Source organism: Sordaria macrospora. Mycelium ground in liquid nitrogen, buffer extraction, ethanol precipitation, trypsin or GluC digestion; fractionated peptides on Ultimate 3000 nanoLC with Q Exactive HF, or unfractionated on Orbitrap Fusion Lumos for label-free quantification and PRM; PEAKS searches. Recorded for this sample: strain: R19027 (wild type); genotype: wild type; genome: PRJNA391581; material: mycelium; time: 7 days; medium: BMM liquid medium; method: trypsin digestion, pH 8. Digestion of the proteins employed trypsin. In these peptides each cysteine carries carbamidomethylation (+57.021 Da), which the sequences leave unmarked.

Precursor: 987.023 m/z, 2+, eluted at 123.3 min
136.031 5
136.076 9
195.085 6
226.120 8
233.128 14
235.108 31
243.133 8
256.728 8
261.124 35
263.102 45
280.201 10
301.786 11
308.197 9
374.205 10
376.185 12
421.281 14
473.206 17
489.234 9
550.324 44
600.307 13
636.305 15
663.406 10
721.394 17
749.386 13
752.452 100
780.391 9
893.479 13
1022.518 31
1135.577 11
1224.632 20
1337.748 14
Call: DFLPYLPEVM(+15.99)PPLLELA (favoured)
Peak identities: 752.45 = y(7), 1224.63 = y(11), 1337.75 = y(12), 263.10 = b(2), 376.19 = b(3), 636.31 = b(5), 749.39 = b(6), 235.11 = a(2), 721.39 = a(6), 233.13 = PY-CO internal, 243.13 = LE internal, 261.12 = PY internal, 308.20 = PPL internal, 374.21 = LPY internal, 421.28 = PPLL internal, 473.21 = PEVM(+15.99) internal, 550.32 = PPLLE internal, 663.41 = PPLLEL internal, 136.08 = immonium Y